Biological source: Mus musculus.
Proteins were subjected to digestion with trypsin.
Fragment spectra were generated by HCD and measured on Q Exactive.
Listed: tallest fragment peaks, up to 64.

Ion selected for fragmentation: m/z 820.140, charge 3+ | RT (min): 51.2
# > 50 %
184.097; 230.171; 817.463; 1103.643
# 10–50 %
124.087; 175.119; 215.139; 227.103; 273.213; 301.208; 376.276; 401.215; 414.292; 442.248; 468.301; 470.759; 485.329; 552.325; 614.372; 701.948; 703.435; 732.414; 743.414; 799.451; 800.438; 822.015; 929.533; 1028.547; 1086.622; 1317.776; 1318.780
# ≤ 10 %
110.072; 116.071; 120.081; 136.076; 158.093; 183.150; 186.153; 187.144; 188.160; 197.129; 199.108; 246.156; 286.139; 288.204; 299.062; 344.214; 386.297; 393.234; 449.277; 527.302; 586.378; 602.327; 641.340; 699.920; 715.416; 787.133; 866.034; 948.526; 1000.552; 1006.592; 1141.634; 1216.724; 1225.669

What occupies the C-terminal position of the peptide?
R (arginine).

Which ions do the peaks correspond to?
120.081 -> imm F, 158.093 -> y1-NH3, 175.119 -> y1, 230.171 -> whole tag, 273.213 -> a1, 301.208 -> b1, 386.297 -> a2, 401.215 -> y3, 414.292 -> b2, 485.329 -> b3, 552.325 -> y7²⁺, 586.378 -> a4, 614.372 -> b4, 703.435 -> int PTFK(+229.16), 715.416 -> a5, 743.414 -> b5, 800.438 -> b6, 929.533 -> int PTFK(+229.16)PE, 1000.552 -> a7, 1006.592 -> y6, 1028.547 -> b7, 1086.622 -> y7-NH3, 1103.643 -> y7, 1141.634 -> b8, 1216.724 -> y8, 1317.776 -> y9, 1318.780 -> y9 13C

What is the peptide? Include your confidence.
(+229.16)-ALAEEGK(+100.02)ITIPTFK(+229.16)PER
Certainty: highly likely, 90%